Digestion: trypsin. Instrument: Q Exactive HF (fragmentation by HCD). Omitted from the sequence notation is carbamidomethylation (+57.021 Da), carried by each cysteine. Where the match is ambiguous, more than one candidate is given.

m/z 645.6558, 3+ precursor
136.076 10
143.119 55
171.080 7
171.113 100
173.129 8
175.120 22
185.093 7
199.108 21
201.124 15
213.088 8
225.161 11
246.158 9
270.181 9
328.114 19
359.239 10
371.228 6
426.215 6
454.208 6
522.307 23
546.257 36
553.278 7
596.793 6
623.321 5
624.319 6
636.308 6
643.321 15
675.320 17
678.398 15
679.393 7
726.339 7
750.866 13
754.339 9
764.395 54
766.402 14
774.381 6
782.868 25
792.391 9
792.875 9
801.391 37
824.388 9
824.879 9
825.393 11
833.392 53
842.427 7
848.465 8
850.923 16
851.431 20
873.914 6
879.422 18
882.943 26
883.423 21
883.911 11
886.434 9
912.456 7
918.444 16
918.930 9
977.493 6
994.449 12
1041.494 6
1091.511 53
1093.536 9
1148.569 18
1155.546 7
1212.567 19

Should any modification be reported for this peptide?
Yes, record oxidation on M12.

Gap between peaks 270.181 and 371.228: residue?
With a residue mass of 101.048, threonine (T) matches the gap of 101.047.

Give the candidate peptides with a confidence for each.
VAVTGGTHGNEM[+15.9949]SGVYLAR - 99%

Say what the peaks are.
136.076 [Imm-Y], 143.119 [a2], 171.113 [b2], 173.129 [int. VT-CO], 175.120 [y1], 201.124 [int. VT], 246.158 [y2], 270.181 [b3], 359.239 [y3], 371.228 [b4], 522.307 [y4], 624.319 [prec-CH4SO^3], 643.321 [y12-CH4SO^2], 675.320 [y12^2], 678.398 [y6], 750.866 [y15-CH4SO^2], 754.339 [y14^2], 782.868 [y15^2], 801.391 [y16-CH4SO^2], 824.388 [y16-H2O^2], 824.879 [y16-NH3^2], 833.392 [y16^2], 848.465 [y8-CH4SO], 873.914 [y17-H2O^2], 912.456 [y8], 918.444 [y18^2], 1041.494 [y9], 1148.569 [y11-CH4SO], 1155.546 [y10], 1212.567 [y11]

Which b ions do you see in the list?
b2, b3 and b4.